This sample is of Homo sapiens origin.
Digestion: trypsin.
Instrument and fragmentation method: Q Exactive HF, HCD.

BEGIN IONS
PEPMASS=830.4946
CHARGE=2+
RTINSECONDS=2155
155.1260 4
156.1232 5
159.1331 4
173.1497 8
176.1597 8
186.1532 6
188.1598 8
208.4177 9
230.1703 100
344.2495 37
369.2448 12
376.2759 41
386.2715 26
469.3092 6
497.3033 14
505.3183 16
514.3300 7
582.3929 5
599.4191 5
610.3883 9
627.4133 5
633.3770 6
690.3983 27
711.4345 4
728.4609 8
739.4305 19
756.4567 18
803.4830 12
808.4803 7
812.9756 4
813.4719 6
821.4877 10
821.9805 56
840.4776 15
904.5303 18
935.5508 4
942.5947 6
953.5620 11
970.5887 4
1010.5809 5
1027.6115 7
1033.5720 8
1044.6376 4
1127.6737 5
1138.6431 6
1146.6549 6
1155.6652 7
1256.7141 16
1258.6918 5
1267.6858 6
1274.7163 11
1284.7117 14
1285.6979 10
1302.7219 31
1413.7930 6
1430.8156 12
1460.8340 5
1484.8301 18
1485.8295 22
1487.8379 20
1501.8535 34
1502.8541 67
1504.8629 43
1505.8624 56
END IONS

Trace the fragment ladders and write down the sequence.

The precursor's neutral mass is 1658.975 Da, given m/z 830.4946 and charge 2+.

The y ladder begins at 19.018 (water plus a proton) and is read from the C-terminus:
y1 376.2759: +357.2581 = K(+229.16)
y2 505.3183: +129.0424 = E
y3 633.3770: +128.0587 = Q
y4 690.3983: +57.0213 = G
y5 803.4830: +113.0847 = L/I
y6 904.5303: +101.0473 = T
y7 1033.5720: +129.0417 = E
y8 1146.6549: +113.0829 = L/I
y9 1274.7163: +128.0614 = Q
From the last y ion to the whole peptide (MH+): 385.27 = R with the terminal +229.16

The b series goes from the N-terminus, and its starting value is a proton (1.007):
b1 386.2715: +385.2642 = R with the terminal +229.16
b2 514.3300: +128.0585 = Q
b3 627.4133: +113.0833 = L/I
b4 756.4567: +129.0434 = E
b6 970.5887: +214.1320 = a gap consistent with L/I + T
b7 1027.6115: +57.0228 = G
b8 1155.6652: +128.0537 = Q
b9 1284.7117: +129.0465 = E
(MH+ - H2O) less the final b ion: 357.26 = K(+229.16)

The spectrum matches [TMT6plex]-RQLETLGQEK[TMT6plex], whose calculated mass is 1658.972 Da. The masses do not tell L from I, so that choice is not read from the ladders.

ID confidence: 99%
Interpreted peaks: intact tag = 230.17 | y1 = 376.28 | b1 = 386.27 | b2-17 = 497.30 | y2 = 505.32 | b2 = 514.33 | a3 = 599.42 | b3-17 = 610.39 | b3 = 627.41 | y3 = 633.38 | y4 = 690.40 | a4 = 728.46 | b4-17 = 739.43 | b4 = 756.46 | y5 = 803.48 | precursor-18^2 = 821.49 | precursor-17^2 = 821.98 | b5-17 = 840.48 | y6 = 904.53 | a6 = 942.59 | b6-17 = 953.56 | b6 = 970.59 | b7-17 = 1010.58 | b7 = 1027.61 | y7 = 1033.57 | a8 = 1127.67 | b8-17 = 1138.64 | y8 = 1146.65 | b8 = 1155.67 | y9-18 = 1256.71 | b9-17 = 1267.69 | y9 = 1274.72 | b9 = 1284.71